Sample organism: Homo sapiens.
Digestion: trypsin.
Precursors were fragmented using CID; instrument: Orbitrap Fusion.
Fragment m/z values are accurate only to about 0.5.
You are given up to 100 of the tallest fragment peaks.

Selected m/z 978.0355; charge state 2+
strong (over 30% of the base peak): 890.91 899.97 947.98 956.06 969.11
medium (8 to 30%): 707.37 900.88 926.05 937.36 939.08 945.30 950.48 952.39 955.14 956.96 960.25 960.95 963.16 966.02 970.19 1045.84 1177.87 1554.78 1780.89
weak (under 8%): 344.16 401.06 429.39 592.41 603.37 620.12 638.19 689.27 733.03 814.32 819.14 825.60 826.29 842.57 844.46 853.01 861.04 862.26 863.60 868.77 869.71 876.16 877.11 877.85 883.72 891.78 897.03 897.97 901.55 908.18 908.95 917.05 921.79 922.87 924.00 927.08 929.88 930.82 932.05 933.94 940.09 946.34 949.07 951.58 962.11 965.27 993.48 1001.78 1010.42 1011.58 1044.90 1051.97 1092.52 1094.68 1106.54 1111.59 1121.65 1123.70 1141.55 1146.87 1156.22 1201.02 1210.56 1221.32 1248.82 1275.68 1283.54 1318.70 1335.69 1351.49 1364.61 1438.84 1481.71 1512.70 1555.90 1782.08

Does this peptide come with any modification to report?
Yes; a TMT 6/10/11-plex tag on the N-terminus.

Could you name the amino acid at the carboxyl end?
Arginine, i.e. R.

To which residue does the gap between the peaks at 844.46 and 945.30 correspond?
The distance between the peaks is 100.84, which fits the residue mass of threonine (T), 101.05.

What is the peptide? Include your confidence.
[TMT6plex]-GGIYSHTPVSLGRPER [99%]

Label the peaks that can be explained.
- prec-H2O 2+, 969.11
- b15 2+, 890.91
- b15, 1780.89
- b13, 1554.78
- b7, 945.30
- b5, 707.37
- b9, 1141.55
- b6, 844.46
- y9, 1010.42
- y9-NH3, 993.48
- b10-H2O, 1210.56
- y12, 1335.69
- a3, 429.39
- y9 13C, 1011.58
- y7, 814.32
- y3, 401.06
- a4, 592.41
- b13 13C, 1555.90
- y10, 1111.59
- b7 13C, 946.34
- b2, 344.16
- b9-H2O, 1123.70
- b15 13C, 1782.08
- y12-NH3, 1318.70
- b5-H2O, 689.27
- y13-NH3, 1481.71

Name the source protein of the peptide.
Tubulointerstitial nephritis antigen-like (TINAGL1, Q9GZM7), residues 378 to 393.

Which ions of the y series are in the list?
y3, y7, y9, y10 and y12.

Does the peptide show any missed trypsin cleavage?
It has none.